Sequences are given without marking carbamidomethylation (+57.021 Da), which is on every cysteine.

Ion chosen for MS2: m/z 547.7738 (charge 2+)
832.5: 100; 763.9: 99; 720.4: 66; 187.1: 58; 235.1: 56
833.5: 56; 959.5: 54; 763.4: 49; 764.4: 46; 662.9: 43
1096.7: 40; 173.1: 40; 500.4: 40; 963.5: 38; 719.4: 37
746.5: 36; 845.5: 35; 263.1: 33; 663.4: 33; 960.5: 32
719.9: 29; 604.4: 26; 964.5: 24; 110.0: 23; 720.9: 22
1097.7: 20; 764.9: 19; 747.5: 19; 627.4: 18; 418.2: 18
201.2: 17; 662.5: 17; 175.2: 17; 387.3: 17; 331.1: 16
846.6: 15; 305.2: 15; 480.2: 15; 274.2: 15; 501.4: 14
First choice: MMLDWLGTK, probability 0.99
Mods: none | Formula: C49H79N11O13S2 | Matched intensity: 29% | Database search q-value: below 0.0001 | Measured neutral mass: 1093.533 Da | Order not shown by the fragments: G7-K9
Fragment annotation: 235.1 (a2), 263.1 (b2), 305.2 (y3), 418.2 (y4), 604.4 (y5), 719.4 (y6), 832.5 (y7), 833.5 (y7 isotope), 963.5 (y8), 964.5 (y8 isotope)

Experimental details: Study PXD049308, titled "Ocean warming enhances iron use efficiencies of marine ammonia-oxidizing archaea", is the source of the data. Material from Nitrosopumilus maritimus SCM1 was analysed. The sample: strain: SCM1; material: whole cells; medium: trace metal clean medium with 1 mM ammonia. Peptides were generated by digestion with trypsin. Tandem mass spectra were obtained on Orbitrap Fusion. Fragments were measured at unit resolution, so match them within 0.5 m/z.